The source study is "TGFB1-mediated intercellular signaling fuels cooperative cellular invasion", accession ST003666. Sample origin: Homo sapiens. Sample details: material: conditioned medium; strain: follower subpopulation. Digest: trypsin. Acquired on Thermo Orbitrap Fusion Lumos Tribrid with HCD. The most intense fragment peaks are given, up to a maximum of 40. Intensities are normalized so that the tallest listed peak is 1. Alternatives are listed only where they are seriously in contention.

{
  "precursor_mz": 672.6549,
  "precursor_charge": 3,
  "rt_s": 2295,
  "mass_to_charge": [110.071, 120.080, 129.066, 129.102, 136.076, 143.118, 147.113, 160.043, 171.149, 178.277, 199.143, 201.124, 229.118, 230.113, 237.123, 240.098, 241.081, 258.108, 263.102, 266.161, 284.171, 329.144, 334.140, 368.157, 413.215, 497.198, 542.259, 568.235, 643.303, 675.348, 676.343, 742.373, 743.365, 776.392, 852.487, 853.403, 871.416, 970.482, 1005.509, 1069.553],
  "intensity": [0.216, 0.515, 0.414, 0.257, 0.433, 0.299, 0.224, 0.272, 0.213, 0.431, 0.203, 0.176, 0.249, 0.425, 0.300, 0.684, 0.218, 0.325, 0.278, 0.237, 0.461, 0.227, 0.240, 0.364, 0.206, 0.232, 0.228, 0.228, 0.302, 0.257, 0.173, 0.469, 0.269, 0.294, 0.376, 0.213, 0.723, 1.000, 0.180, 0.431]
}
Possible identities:
  EQQEAFDVVVEVTEEHK 99%
PTMs: none; Chemical formula: C87H134N22O33; Theoretical neutral mass: 2014.9484 Da; Precursor error: -2.7 ppm; Bonds covered: 10 of 16; From protein: Protocadherin Fat 1 (FAT1, Q14517); Organism: Homo sapiens
Fragment ions: 110.071: imm. H, 120.080: imm. F, 129.102: y(1)-H2O, 147.113: y(1), 171.149: int(VV-CO), 199.143: int(VV), 201.124: int(VT), 229.118: int(VE), 230.113: a(2), 240.098: b(2)-H2O, 241.081: b(2)-NH3, 258.108: b(2), 263.102: int(FD), 266.161: y(2)-H2O, 284.171: y(2), 329.144: int(QEA), 334.140: int(AFD), 368.157: b(3)-H2O, 413.215: y(3), 497.198: b(4)-H2O, 542.259: y(4), 568.235: b(5)-H2O, 643.303: y(5), 742.373: y(6), 853.403: y(7)-H2O, 871.416: y(7), 970.482: y(8), 1069.553: y(9)